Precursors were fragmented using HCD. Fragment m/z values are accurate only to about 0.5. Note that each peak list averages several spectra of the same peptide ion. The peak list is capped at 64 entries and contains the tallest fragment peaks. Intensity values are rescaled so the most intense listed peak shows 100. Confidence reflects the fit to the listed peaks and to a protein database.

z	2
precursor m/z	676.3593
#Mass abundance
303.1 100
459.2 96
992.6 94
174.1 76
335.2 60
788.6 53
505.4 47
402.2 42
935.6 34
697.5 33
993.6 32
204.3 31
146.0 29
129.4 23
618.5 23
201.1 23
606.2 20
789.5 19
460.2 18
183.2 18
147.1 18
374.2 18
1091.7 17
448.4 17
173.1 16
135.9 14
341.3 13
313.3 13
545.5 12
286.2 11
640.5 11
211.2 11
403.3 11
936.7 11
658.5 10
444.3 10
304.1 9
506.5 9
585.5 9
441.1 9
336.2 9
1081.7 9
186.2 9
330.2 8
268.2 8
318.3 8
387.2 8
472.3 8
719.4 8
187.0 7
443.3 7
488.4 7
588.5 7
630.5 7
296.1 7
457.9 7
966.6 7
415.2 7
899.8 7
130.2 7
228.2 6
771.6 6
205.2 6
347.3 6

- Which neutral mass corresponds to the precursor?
  Computed: 1350.704 Da. Method: (m/z − 1.00728) × 2.

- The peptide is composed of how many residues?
  A total of 13 residues.

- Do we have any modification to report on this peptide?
  None to report.

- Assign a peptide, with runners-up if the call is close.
  MEVGFLGLGIMGK (very strong)

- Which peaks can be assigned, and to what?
  y10	992.6
y3	335.2
y8	788.6
y5	505.4
y9	935.6
y10 M+1	993.6
y2	204.3
y6	618.5
y8 M+1	789.5
y11	1091.7
y4	448.4
y9 M+1	936.7
y5 M+1	506.5
y2-H2O	186.2
y3-NH3	318.3
y5-NH3	488.4
y8-NH3	771.6

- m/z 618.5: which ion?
  m/z 618.5 is identified as y6, representing the last 6 residues (LGIMGK), charge 1+.

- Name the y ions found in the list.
  y2, y3, y4, y5, y6, y8, y9, y10 and y11.